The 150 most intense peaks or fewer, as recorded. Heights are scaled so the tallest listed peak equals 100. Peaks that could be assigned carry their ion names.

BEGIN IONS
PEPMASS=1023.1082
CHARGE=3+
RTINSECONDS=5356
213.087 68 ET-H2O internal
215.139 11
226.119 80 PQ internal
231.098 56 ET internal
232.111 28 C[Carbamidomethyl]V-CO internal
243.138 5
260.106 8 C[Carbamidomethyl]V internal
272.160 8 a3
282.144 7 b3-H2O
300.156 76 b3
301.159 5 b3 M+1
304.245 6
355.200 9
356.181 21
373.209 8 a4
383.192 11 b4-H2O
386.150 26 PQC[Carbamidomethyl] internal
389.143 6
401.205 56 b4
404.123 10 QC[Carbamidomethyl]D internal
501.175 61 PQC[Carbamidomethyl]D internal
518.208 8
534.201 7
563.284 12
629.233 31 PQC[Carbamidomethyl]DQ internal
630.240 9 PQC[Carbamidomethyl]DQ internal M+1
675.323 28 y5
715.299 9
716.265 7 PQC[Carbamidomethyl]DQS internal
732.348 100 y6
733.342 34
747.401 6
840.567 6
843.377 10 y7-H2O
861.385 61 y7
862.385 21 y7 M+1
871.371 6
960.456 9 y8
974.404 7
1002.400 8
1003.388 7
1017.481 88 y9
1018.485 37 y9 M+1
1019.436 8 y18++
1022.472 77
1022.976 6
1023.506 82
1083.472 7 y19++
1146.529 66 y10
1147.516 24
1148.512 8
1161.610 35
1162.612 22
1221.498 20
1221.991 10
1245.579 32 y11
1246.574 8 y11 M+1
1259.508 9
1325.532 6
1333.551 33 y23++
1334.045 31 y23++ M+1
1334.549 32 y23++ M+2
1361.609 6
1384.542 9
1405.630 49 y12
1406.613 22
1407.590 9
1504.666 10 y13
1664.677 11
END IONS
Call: GIETPQC[Carbamidomethyl]DQSTGQC[Carbamidomethyl]VC[Carbamidomethyl]VEGVEGPRC[Carbamidomethyl]DK at M+1
Conf.: strong
Alternatives: n/a
Modified residues: carbamidomethylation on C7, carbamidomethylation on C14, carbamidomethylation on C16 and carbamidomethylation on C25 | Monoisotopic mass: 3065.2947 Da | Share of listed intensity explained: 69% | From protein: Laminin subunit beta-1 (LAMB1, P07942) | Location: 1138-1164 | Organism: Homo sapiens | Precursor neutral mass: 3066.303 Da (M+1 peak)

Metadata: The analysed material came from Homo sapiens. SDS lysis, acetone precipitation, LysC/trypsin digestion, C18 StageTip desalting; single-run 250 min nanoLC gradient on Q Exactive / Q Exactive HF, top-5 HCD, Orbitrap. Sample details: material: cell line; strain: CAOV3. The enzyme used for digestion was trypsin. Precursor fragmentation: HCD.